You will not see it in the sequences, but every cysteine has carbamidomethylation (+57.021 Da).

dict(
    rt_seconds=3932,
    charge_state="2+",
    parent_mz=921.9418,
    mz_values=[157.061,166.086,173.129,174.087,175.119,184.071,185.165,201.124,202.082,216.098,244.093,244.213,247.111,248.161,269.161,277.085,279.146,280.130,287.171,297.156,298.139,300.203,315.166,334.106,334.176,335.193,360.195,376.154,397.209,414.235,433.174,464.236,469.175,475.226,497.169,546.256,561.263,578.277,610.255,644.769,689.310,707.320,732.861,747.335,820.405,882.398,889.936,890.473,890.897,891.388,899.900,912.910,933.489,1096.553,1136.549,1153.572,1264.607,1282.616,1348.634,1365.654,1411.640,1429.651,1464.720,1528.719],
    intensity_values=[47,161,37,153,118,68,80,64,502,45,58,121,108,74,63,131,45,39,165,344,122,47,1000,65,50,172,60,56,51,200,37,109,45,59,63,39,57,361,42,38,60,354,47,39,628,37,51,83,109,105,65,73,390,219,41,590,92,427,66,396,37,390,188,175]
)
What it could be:
- NSLVM(ox)EGYILENESTK, 99%
Chemical formula: C78H127N19O30S
Calculated mass: 1841.8717 Da
Error: -1.4 ppm
Source protein: Uncharacterized protein (EHI_036630, C4M5F9)
Organism: Entamoeba histolytica
Order not shown by the fragments: N1-S2, T15-K16
Assigned peaks:
248.161: y_2
335.193: y_3
464.236: y_4
578.277: y_5
707.320: y_6
820.405: y_7
933.489: y_8
1096.553: y_9
1153.572: y_10
1282.616: y_11
1429.651: y_12
1528.719: y_13
202.082: b_2
315.166: b_3
414.235: b_4
747.335: b_7
689.310: y_6-18
1264.607: y_11-18
1365.654: y_12-64
1411.640: y_12-18
1464.720: y_13-64
184.071: b_2-18
297.156: b_3-18
298.139: b_3-17
397.209: b_4-17
174.087: a_2
287.171: a_3
173.129: int SL-28
201.124: int SL
216.098: int EN-28
244.093: int EN
247.111: int VM(ox)
277.085: int M(ox)E
334.106: int M(ox)EG
334.176: int GYI
360.195: int LVM(ox)
376.154: int VM(ox)E
433.174: int VM(ox)EG
497.169: int M(ox)EGY

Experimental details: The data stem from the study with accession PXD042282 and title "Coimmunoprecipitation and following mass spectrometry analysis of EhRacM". The biological source of the sample is Entamoeba histolytica HM-1:IMSS. The sample: strain: HM-1:IMSS; material: trophozoites; genotype: HA-EhRacM overexpression; treatment: DSP crosslinking; medium: BIS medium; extract: anti-HA co-immunoprecipitation eluate. Proteins were subjected to digestion with trypsin. Mass spectrometer used: Orbitrap Fusion Lumos.